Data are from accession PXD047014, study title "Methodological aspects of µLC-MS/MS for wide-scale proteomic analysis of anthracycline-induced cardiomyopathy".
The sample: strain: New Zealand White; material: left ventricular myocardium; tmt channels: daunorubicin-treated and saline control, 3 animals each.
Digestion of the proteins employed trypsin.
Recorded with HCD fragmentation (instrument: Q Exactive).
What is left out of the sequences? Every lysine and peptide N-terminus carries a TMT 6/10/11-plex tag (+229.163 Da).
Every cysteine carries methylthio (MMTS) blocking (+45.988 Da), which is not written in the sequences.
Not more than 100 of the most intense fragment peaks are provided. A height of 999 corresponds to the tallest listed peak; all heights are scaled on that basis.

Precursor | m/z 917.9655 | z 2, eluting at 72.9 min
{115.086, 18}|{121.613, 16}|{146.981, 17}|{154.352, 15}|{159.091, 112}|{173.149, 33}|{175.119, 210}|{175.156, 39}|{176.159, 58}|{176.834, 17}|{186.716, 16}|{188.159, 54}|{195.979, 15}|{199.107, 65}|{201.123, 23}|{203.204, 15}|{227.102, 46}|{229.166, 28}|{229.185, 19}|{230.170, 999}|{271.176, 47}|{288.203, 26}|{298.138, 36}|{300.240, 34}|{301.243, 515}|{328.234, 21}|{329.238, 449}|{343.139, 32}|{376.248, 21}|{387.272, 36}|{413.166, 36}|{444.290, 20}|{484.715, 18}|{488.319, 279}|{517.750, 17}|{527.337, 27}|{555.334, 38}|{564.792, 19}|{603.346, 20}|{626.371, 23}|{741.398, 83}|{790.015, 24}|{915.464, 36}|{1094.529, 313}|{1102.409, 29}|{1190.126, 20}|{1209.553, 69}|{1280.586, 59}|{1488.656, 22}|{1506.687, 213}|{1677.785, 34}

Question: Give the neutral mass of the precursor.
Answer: From (m/z − 1.00728) × 2 we get 1833.916 Da.

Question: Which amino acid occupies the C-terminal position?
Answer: Arginine (R)

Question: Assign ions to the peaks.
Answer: 159.09 W immonium, 175.12 y1, 199.11 int(PE-CO), 201.12 int(TV), 227.10 int(PE), 230.17 cleaved tag, 271.18 y2-NH3, 288.20 y2, 298.14 int(PEA), 301.24 a1, 329.24 b1, 387.27 y3, 413.17 int(PEAN(+0.98)), 488.32 y4, 527.34 a3, 555.33 b3, 603.35 y5, 626.37 b4, 741.40 b5, 915.46 b7, 1094.53 y9, 1209.55 y10, 1280.59 y11, 1506.69 y13

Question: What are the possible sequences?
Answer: VPEAN(+0.98)SSWMDTVIR (0.99)

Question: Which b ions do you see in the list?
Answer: b1, b3, b4, b5 and b7.

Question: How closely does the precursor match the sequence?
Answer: By calculation the m/z is 917.9640, which means an error of +1.7 ppm.

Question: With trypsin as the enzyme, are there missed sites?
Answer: No missed cleavages.

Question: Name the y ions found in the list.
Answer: y1, y2, y3, y4, y5, y9, y10, y11 and y13.